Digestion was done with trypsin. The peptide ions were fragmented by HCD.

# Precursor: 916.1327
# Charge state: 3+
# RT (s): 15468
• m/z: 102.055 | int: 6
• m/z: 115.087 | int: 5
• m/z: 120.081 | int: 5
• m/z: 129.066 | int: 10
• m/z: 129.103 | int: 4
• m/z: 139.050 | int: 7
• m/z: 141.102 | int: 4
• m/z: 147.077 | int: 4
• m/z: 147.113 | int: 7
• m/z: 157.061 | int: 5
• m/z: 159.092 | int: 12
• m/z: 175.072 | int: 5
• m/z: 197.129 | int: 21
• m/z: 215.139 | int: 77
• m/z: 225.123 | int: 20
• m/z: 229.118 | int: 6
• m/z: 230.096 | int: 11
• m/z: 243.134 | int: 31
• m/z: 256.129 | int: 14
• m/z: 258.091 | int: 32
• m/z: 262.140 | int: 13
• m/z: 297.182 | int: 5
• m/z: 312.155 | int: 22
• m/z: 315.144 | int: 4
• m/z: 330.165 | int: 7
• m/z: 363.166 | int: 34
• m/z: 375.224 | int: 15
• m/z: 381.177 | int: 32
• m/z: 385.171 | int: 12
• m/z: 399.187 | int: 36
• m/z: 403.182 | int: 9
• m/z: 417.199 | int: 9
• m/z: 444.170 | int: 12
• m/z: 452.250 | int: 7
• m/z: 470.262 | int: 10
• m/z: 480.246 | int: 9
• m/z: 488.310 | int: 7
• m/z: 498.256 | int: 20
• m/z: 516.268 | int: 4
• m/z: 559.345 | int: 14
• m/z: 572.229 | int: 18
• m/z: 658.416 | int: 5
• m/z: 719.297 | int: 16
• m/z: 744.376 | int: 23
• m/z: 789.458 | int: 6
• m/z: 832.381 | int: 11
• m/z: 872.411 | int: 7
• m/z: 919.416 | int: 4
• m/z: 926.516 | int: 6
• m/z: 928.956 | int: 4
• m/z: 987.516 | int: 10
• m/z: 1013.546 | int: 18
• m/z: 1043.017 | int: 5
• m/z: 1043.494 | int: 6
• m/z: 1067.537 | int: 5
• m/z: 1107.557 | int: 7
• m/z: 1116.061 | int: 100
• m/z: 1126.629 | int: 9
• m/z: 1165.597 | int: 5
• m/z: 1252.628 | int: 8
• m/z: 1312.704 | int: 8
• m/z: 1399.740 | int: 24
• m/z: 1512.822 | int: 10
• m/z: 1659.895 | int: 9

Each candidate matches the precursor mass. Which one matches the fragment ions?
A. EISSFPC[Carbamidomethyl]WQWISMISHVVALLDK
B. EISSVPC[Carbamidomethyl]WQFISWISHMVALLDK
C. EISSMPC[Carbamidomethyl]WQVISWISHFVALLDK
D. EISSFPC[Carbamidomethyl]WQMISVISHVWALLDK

B - EISSVPC[Carbamidomethyl]WQFISWISHMVALLDK.

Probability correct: 0.99
Matched peaks: 1116.061 -> y18(2+) | 215.139 -> a2 | 399.187 -> b4-H2O | 258.091 -> int(PC[Carbamidomethyl]) | 243.134 -> b2 | 1399.740 -> y12 | 312.155 -> b3-H2O | 197.129 -> int(VP) | 225.123 -> b2-H2O | 498.256 -> b5-H2O | 572.229 -> int(PC[Carbamidomethyl]WQ) | 1013.546 -> y9 | 719.297 -> int(PC[Carbamidomethyl]WQF) | 375.224 -> y3 | 559.345 -> y5 | 262.140 -> y2 | 444.170 -> int(PC[Carbamidomethyl]W) | 159.092 -> immonium W | 230.096 -> int(PC[Carbamidomethyl]-CO) | 832.381 -> int(PC[Carbamidomethyl]WQFI) | 987.516 -> y16(2+) | 1512.822 -> y13 | 1659.895 -> y14 | 417.199 -> b4 | 1126.629 -> y10 | 1252.628 -> y21(2+) | 1312.704 -> y11 | 147.113 -> y1 | 488.310 -> y4 | 330.165 -> b3 | 1107.557 -> y18-NH3(2+) | 229.118 -> int(LD) | 102.055 -> a1 | 789.458 -> y7 | 926.516 -> y8 | 175.072 -> int(SS) | 1165.597 -> y19(2+) | 1067.537 -> y17(2+) | 658.416 -> y6 | 157.061 -> int(SS-H2O) | 120.081 -> immonium F | 516.268 -> b5 | 315.144 -> int(WQ) | 129.103 -> y1-H2O | 147.077 -> int(SS-CO)